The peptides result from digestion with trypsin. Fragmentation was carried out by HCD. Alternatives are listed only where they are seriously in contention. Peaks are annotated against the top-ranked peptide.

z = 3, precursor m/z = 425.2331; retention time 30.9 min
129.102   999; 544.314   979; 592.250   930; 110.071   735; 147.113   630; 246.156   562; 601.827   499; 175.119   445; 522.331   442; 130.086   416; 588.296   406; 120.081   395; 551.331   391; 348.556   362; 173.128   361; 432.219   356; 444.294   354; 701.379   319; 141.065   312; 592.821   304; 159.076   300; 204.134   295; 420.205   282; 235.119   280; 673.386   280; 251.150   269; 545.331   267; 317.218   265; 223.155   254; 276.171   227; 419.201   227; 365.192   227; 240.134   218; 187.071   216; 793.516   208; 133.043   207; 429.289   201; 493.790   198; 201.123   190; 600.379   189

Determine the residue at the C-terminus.
Arginine, symbol R.

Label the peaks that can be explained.
y1+ (175.119), y4+ (444.294), y9++ (493.790), y10++ (544.314), y11++ (601.827), b2+ (187.071), y11-H2O++ (592.821), a2+ (159.076)

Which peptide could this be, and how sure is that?
ADTGRDLTGVLR (high, 99%)

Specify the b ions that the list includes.
b2.

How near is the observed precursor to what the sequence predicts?
A theoretical m/z of 425.2335 puts the error at -0.9 ppm.